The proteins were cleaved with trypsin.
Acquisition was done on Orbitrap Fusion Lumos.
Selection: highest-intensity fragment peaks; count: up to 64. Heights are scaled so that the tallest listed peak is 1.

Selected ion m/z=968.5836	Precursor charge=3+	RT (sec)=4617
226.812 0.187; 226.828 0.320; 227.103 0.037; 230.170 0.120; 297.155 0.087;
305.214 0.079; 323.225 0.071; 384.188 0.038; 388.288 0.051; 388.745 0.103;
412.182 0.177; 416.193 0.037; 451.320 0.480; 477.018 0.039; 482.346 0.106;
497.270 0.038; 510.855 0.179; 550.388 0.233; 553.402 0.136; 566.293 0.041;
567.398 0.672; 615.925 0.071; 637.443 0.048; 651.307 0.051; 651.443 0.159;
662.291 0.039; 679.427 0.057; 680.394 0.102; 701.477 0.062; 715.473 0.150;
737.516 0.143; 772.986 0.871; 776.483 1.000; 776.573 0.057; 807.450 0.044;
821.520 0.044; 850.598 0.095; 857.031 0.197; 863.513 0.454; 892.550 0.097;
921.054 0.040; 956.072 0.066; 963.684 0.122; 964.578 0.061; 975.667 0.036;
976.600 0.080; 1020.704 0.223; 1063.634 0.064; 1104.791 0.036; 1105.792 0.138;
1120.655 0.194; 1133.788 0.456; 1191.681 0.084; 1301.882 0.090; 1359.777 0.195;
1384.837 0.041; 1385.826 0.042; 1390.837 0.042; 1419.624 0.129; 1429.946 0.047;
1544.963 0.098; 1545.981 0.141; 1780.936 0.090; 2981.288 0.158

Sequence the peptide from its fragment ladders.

For precursor m/z 968.5836 and charge 3+: neutral mass 2902.729 Da.

y-ion ladder, read starting at the C-terminus, from H2O plus a proton (19.018):
y1 451.320: +432.302 = K(+304.21)
y2 550.388: +99.068 = V
y3 679.427: +129.039 = E
y4 776.483: +97.056 = P
y5 863.513: +87.030 = S
y6 976.600: +113.087 = L/I
y7 1063.634: +87.034 = S
y8 1120.655: +57.021 = G
y9 1191.681: +71.026 = A
y11 1359.777: +168.096 = a gap (could be A + P, in either order)
From the final y ion to the whole peptide (MH+): 1543.96 = unidentified residues

b series from the N-terminal end, starting value H+ (1.007):
b1 737.516: +736.509 = K(+304.21) with the terminal +304.21
b2 850.598: +113.082 = L/I
b3 963.684: +113.086 = L/I
b4 1020.704: +57.020 = G
b5 1133.788: +113.084 = L/I
b7 1301.882: +168.094 = a gap (could be A + P, in either order)
b8 1429.946: +128.064 = Q
b9 1544.963: +115.017 = D

Putting the steps together: [TMTpro]-K[TMTpro]LLGL[168.094 Da]QD[168.096 Da]AGSLSPEVK[TMTpro]. This is not a full sequence. Each L may be isoleucine.

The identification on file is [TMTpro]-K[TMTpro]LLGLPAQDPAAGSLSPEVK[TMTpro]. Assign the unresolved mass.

168.094 = PA (calculated 168.090)
168.096 = PA (calculated 168.090)
Whole peptide: calculated 2902.731 Da, measured 2902.729.

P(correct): 0.99
Explained peaks: [(776.483, "y4+"), (772.986, "b9++"), (567.398, "b5++"), (451.320, "y1+"), (1133.788, "b5+"), (863.513, "y5+"), (550.388, "y2+"), (1020.704, "b4+"), (857.031, "b11++"), (1359.777, "y11+"), (1120.655, "y8+"), (510.855, "b4++"), (412.182, "int(PAQD)"), (651.443, "b7++"), (715.473, "b8++"), (737.516, "b1+"), (1105.792, "a5+"), (963.684, "b3+"), (482.346, "b3++"), (388.745, "y4++"), (680.394, "y11++"), (1544.963, "b9+"), (892.550, "b12++"), (850.598, "b2+"), (1301.882, "b7+"), (297.155, "int(PAQ)"), (1191.681, "y9+"), (976.600, "y6+"), (305.214, "cleaved tag"), (615.925, "b6++"), (1063.634, "y7+"), (964.578, "b14++"), (679.427, "y3+"), (1429.946, "b8+"), (821.520, "b10++"), (921.054, "b13++"), (497.270, "int(PAAGSL)"), (384.188, "int(PAAGS)"), (227.103, "int(PE)")]